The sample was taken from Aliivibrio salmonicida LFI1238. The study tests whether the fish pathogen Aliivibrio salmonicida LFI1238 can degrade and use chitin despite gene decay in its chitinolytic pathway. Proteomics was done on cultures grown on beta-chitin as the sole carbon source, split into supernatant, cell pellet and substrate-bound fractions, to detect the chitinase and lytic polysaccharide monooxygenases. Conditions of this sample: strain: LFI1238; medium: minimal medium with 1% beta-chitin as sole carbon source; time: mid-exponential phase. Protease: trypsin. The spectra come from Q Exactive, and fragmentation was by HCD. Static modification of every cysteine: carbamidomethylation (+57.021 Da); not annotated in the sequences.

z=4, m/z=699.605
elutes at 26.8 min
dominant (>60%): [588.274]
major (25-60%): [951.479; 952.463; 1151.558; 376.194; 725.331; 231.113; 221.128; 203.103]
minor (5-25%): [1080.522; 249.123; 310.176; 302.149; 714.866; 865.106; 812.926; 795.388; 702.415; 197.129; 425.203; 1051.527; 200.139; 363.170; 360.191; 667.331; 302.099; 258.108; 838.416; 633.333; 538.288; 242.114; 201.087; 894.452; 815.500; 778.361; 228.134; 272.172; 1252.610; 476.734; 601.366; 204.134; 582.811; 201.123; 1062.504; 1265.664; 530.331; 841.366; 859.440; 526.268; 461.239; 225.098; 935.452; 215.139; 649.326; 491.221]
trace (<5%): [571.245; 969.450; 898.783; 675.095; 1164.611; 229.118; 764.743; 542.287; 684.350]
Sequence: TTGEDLSHTTKPVYTLVNLHPDSNR
Posterior probability: 0.99
Monoisotopic mass: 2794.3886 Da; Share of listed intensity explained: 56%; Cleavages seen: 15 of 24; Protein match: Lipoprotein (VSAL_I2106, B6EI53); Observed mass: 2794.391 Da; Residues whose order the peaks leave open: G3-D5, L6-H8, T9-K11, P12-V13, S23-R25
Matched peaks:
- int(PV), 197.129
- int(NL-CO), 200.139
- int(LS), 201.123
- b2, 203.103
- int(TL), 215.139
- int(SH), 225.098
- int(NL), 228.134
- int(DL), 229.118
- b3-H2O, 242.114
- int(GED), 302.099
- int(PVY), 360.191
- y6(2+), 363.170
- y3, 376.194
- int(PVYT), 461.239
- y8(2+), 476.734
- y4, 491.221
- y9(2+), 526.268
- y14(3+), 542.287
- y5-NH3, 571.245
- y10(2+), 582.811
- y5, 588.274
- y11(2+), 633.333
- b13(2+), 684.350
- y12(2+), 714.866
- y6, 725.331
- y20(3+), 764.743
- y14(2+), 812.926
- y7, 838.416
- b8, 841.366
- y23(3+), 865.106
- y24(3+), 898.783
- y8, 952.463
- y9, 1051.527
- y10, 1164.611
- y11, 1265.664